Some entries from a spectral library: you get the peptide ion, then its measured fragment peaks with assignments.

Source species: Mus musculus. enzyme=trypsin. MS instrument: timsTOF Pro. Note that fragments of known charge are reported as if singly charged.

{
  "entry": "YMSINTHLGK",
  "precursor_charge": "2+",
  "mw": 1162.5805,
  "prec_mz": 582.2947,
  "mass_to_charge": [219.112,247.106,267.113,295.106,300.168,352.185,353.148,360.221,364.123,382.143,391.728,432.207,449.229,454.278,457.281,460.717,465.191,466.234,492.213,509.261,525.279,537.278,539.277,553.272,556.329,562.318,564.203,565.269,572.294,633.356,638.358,665.255,666.358,669.365,684.312,685.318,688.354,696.347,704.397,723.380,740.291,745.372,765.426,769.411,782.449,783.463,802.353,809.430,820.372,851.464,867.455,869.486,879.386,905.403,920.452,935.377,980.549,1000.521,1147.613,1164.591,1252.655,1270.684,1397.740,1712.901],
  "intensity": [101,72,146,83,32,28,48,81,28,33,35,48,29,72,41,35,33,47,54,28,163,39,30,305,40,73,30,52,35,103,62,38,174,378,35,35,97,50,123,56,32,95,32,40,121,42,36,40,38,144,62,999,111,56,61,39,72,154,61,159,75,43,95,48],
  "ion": ["","","a2","b2","","","","","","b3","y7^2","","","y4","","","","","","","","","","","","","","","","","","","","y6","","","","","","","","","y7-NH3","","y7","","","","","y8-H2O","","y8","","","","","","y9","","","","","",""]
}
Confidence: high, 99%

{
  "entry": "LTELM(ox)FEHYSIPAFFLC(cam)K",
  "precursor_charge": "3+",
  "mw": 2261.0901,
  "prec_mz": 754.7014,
  "mass_to_charge": [316.165,326.166,344.187,413.239,436.244,460.670,461.213,502.577,526.747,568.300,575.257,576.317,583.794,590.766,618.978,620.796,621.281,625.279,635.788,646.190,646.250,656.433,673.995,692.843,714.351,727.002,739.408,749.378,777.367,785.403,829.898,838.445,846.350,846.866,851.858,882.450,889.973,907.730,911.885,913.085,915.977,1008.466,1023.443,1024.481,1030.958,1057.542,1075.010,1080.988,1155.479,1362.624,1381.662,1509.199,1805.849,1855.939,1918.924,1921.937,1931.842,1934.864,2030.949,2048.969,2084.998,2244.077,2261.086,2265.005],
  "intensity": [32,34,41,45,36,44,68,54,34,45,39,37,35,51,49,41,48,101,34,33,43,34,41,73,67,38,41,37,44,160,106,52,37,40,56,999,33,44,51,39,35,50,44,192,38,37,290,41,39,97,77,77,83,74,213,82,143,127,68,317,36,75,155,73],
  "ion": ["int PAF","b3-H2O","b3","","","","","","","","","int PAFFL","","b9^2","","","","b10-H2O^2","","","","","","","y5","","","","","y6","y13^2","","","","","y7","","","","","","","","y16^2","","","y17^2","","","b11-H2O","","","y14","","y15","","","","y16-NH3","","y17-CH4SO","","",""]
}
Confidence: high, 99%